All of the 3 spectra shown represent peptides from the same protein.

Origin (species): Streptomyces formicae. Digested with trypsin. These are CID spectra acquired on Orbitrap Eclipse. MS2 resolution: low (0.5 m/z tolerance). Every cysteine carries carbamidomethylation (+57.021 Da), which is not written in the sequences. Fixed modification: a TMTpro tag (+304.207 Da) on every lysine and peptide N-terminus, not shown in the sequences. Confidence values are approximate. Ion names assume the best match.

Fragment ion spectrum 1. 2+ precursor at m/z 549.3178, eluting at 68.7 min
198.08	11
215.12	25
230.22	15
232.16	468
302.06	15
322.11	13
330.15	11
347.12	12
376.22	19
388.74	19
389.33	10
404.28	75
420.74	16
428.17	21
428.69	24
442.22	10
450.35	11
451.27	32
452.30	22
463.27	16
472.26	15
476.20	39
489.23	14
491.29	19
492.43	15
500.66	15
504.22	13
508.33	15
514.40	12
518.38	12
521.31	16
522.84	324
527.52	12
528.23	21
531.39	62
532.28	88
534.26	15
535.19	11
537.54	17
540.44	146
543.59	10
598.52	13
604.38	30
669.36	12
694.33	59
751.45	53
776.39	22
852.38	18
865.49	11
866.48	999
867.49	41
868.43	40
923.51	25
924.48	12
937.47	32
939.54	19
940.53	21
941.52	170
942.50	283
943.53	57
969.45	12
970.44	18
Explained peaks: 866.48: b5; 232.16: y2; 540.44: parent-H2O++; 404.28: b1; 694.33: y6; 751.45: b4; 867.49: b5 iso1; 476.20: y4-H2O; 604.38: b3; 215.12: y2-NH3; 923.51: b6; 924.48: b6 iso1
Candidate: VSLFDGR - very strong

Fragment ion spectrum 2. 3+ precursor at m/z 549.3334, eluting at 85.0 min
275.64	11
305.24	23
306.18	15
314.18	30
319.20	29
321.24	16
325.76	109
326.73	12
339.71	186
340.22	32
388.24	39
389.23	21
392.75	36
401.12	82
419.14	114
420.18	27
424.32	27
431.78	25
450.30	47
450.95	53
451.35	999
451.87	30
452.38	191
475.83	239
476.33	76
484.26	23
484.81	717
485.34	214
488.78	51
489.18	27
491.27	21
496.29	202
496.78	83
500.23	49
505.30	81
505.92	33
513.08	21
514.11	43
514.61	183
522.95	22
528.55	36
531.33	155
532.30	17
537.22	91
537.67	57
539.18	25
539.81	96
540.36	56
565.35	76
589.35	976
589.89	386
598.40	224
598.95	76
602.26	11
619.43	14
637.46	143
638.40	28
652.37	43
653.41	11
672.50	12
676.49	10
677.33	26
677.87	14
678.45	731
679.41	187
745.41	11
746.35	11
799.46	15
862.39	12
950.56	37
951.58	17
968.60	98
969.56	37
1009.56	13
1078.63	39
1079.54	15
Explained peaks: 451.35: y1; 678.45: b3; 484.81: y6++; 475.83: y6-H2O++; 496.29: b6-H2O++; 679.41: b3 iso1; 339.71: b3++; 637.46: y3; 968.60: y6; 539.81: b7-H2O++; 505.30: b6++; 565.35: b2; 388.24: b4++; 1078.63: b7-H2O; 950.56: y6-H2O; 969.56: y6 iso1; 392.75: y4++; 319.20: y3++; 638.40: y3 iso1; 424.32: a1; 431.78: b5++; 951.58: y6-H2O iso1; 1079.54: b7-H2O iso1; 1009.56: b6
Candidate: M[+15.9949]LIPSFSVK - very strong

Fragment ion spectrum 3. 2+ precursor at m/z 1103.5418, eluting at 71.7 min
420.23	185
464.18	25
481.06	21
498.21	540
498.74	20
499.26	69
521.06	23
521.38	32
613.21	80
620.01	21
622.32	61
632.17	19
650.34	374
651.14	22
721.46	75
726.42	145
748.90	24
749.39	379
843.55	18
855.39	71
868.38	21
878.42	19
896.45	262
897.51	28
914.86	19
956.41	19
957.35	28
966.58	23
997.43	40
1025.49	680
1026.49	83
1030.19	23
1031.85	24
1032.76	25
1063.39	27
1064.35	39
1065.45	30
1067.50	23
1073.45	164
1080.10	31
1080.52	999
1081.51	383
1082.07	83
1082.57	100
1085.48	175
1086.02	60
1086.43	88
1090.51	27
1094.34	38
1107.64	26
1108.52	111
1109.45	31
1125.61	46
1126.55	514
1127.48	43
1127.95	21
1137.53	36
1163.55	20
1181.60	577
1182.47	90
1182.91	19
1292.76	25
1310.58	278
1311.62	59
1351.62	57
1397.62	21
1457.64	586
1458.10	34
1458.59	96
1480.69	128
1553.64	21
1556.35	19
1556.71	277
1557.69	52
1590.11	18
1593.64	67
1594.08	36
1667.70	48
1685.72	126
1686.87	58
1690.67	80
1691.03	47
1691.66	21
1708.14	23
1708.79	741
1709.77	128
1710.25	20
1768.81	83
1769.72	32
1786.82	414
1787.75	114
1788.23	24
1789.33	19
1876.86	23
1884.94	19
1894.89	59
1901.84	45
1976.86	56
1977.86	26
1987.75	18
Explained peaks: 1080.52: y8; 1708.79: b12; 1025.49: b6; 1457.64: y11; 1181.60: y9; 498.21: y3; 1126.55: b7; 1786.82: y14; 1081.51: y8 iso1; 749.39: b4; 650.34: b3; 1310.58: y10; 1556.71: y12; 896.45: b5; 420.23: b1; 726.42: y5; 1709.77: b12 iso1; 1480.69: b10; 1685.72: y13; 1787.75: y14 iso1; 1108.52: b7-H2O; 1182.47: y9 iso1; 1026.49: b6 iso1; 1768.81: y14-H2O; 1690.67: b12-H2O; 613.21: y4; 721.46: a4; 855.39: y6; 1593.64: b11; 622.32: a3; 1894.89: b13; 1311.62: y10 iso1; 1686.87: y13 iso1; 1351.62: b9; 1557.69: y12 iso1; 1667.70: y13-H2O; 1127.48: b7 iso1; 997.43: a6; 521.38: b2; 1109.45: b7-H2O iso1; 897.51: b5 iso1; 1063.39: y8-NH3; 1876.86: b13-H2O; 868.38: a5; 1163.55: y9-H2O; 878.42: b5-H2O
Candidate: DTEVFETPQELDWHR - very strong

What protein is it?
Putative cytochrome P450 (KY5_6369c, A0A291QIN3).

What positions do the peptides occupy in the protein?
VSLFDGR (33-39), MLIPSFSVK (99-107), DTEVFETPQELDWHR (319-333).

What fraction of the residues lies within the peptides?
The sequence coverage is 31 of 399 residues, equal to 8%.